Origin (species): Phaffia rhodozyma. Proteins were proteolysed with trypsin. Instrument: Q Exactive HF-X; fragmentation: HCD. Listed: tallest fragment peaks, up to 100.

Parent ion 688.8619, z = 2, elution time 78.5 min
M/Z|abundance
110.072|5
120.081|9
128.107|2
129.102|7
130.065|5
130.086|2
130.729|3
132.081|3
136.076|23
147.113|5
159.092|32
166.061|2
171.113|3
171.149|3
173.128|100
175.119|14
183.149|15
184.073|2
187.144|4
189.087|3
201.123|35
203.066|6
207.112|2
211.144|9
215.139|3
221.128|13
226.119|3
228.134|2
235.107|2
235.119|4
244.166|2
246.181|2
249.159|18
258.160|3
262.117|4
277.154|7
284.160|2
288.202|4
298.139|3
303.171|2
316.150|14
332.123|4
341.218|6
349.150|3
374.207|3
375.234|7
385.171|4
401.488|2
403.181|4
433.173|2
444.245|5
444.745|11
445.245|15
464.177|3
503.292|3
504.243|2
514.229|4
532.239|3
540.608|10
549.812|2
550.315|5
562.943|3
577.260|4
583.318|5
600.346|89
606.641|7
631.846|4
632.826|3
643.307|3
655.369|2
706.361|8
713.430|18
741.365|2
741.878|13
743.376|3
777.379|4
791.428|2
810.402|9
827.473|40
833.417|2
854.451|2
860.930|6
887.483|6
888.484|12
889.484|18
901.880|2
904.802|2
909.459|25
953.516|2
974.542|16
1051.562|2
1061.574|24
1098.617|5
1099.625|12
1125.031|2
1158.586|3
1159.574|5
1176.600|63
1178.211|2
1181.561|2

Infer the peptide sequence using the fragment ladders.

Precursor: m/z 688.8619; charge: 2+; neutral mass: 1375.709 Da.

y ladder (C-terminus first), start = water + proton (19.018):
y1 175.119: +156.101 = R
y2 288.202: +113.083 = L/I
y3 375.234: +87.032 = S
y4 503.292: +128.058 = Q
y5 600.346: +97.054 = P
y6 713.430: +113.084 = L/I
y7 827.473: +114.043 = N
y8 974.542: +147.069 = F
y9 1061.574: +87.032 = S
y10 1176.600: +115.026 = D
Difference between MH+ and the last y ion: 200.12 = a gap consistent with L/I + S, or T + V

The b series is read from the N-terminus and starts from a proton (1.007):
b2 201.123: +200.116 = a gap consistent with L/I + S, or T + V
b3 316.150: +115.027 = D
b4 403.181: +87.031 = S
b ion 777.379: +374.198 = a stretch of undetermined residues

Partial sequence: <200.116>DSFNLPQSLR. L is written for L/I.

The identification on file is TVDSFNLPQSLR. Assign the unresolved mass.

TV weighs 200.116, for the gap of 200.116.
Total: 1375.710 Da calculated, 1375.709 Da from the precursor.

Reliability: very strong
Matched peaks:
a2 173.128
y5 600.346
y10 1176.600
y7 827.473
b2 201.123
y9 1061.574
y6 713.430
y8 974.542
int. LP-CO 183.149
y1 175.119
b3 316.150
F immonium 120.081
int. LP 211.144
y3 375.234
int. DS 203.066
y5-NH3 583.318
y10-NH3 1159.574
b4 403.181
int. FN 262.117
b7 777.379
y2 288.202
b4-H2O 385.171
int. DSFN 464.177
b5-H2O 532.239
int. PQ 226.119
y10-H2O 1158.586
y4 503.292
int. SFN 349.150
b3-H2O 298.139
int. SF-CO 207.112
int. NL 228.134
int. SF 235.107